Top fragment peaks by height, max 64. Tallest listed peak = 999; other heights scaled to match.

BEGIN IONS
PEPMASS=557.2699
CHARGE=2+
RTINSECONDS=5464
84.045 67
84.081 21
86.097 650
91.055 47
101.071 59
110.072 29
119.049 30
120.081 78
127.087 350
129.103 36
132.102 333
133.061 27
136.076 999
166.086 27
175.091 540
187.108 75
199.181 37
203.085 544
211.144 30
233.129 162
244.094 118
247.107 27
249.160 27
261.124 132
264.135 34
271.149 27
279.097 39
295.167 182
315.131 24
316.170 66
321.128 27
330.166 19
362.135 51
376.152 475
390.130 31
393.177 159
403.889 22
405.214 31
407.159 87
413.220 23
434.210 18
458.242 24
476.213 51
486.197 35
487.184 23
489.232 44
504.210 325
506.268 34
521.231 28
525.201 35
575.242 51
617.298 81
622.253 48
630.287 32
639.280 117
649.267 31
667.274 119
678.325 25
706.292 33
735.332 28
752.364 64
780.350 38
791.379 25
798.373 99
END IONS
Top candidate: AMLPYDQYL, probability 0.95
Mods: none
Theoretical neutral mass: 1112.5212 Da
Matched intensity: 73%
Bond coverage: 5 of 8
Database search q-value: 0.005
Organism: Homo sapiens
Fragment ions:
y1	132.102
y2	295.167
y6	798.373
b2	203.085
b3	316.170
b4	413.220
y3-H2O	405.214
y4-NH3	521.231
y6-H2O	780.350
a2	175.091
int. LP	211.144
int. PY-CO	233.129
int. DQ	244.094
int. PY	261.124
int. YD	279.097
int. PYD	376.152
int. YDQ	407.159
int. LPYD	489.232
int. PYDQ	504.210
int. PYDQY	667.274
Imm-Q-NH3	84.045
Imm-L/I	86.097
Imm-Q	101.071
Imm-Y	136.076

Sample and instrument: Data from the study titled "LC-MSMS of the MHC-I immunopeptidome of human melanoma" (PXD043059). The sample was sourced from Homo sapiens. Was there a digestion step? No, the peptides were measured without protease treatment. Instrument: orbitrap.